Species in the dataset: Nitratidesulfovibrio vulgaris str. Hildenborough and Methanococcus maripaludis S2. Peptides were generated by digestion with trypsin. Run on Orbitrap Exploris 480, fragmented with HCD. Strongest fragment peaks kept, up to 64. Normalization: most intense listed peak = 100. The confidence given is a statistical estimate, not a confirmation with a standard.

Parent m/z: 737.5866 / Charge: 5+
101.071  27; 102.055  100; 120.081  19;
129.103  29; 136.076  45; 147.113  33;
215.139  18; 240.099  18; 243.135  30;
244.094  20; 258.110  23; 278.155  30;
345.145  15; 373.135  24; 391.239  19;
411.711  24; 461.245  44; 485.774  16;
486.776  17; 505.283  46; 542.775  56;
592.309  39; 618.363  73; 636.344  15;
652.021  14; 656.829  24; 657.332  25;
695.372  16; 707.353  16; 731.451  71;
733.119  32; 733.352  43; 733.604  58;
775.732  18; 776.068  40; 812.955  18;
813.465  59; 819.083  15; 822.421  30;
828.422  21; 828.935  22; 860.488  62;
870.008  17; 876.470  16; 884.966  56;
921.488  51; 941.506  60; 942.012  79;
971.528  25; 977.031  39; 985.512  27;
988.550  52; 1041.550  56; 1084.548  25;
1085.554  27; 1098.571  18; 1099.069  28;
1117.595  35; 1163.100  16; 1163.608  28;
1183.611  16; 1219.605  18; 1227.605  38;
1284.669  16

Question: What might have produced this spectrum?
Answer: {"KADHAIGEVYVETNKLLAENEELEQEILNLMK": 0.99}

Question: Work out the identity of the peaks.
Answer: 101.071 -> immonium Q, 102.055 -> immonium E, 129.103 -> y1-18, 136.076 -> immonium Y, 147.113 -> y1, 215.139 -> EL-28 internal, 240.099 -> EQ-18 internal, 243.135 -> EL internal, 244.094 -> EN internal, 258.110 -> EQ internal, 278.155 -> y2, 373.135 -> ENE internal, 391.239 -> y3, 411.711 -> b8(2+), 461.245 -> b9(2+), 485.774 -> y8-18(2+), 505.283 -> y4, 542.775 -> b10(2+), 592.309 -> b11(2+), 618.363 -> y5, 636.344 -> b6, 656.829 -> b12(2+), 657.332 -> b12(2+)+i, 707.353 -> b13(2+), 731.451 -> y6, 775.732 -> b21(3+), 776.068 -> b21(3+)+i, 822.421 -> b8, 828.422 -> b15(2+), 860.488 -> y7, 884.966 -> b16(2+), 921.488 -> b9, 941.506 -> b17(2+), 942.012 -> b17(2+)+i, 971.528 -> y8-17, 977.031 -> b18(2+), 988.550 -> y8, 1041.550 -> b19(2+), 1084.548 -> b10, 1085.554 -> b10+i, 1098.571 -> b20(2+), 1099.069 -> b20(2+)+i, 1117.595 -> y9, 1163.100 -> b21(2+), 1163.608 -> b21(2+)+i, 1183.611 -> b11, 1227.605 -> b22(2+)

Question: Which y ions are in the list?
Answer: y1, y2, y3, y4, y5, y6, y7, y8 and y9.

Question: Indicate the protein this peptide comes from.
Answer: Arginine--tRNA ligase (argS, Q6LYG5, Methanococcus maripaludis), residues 182 to 213.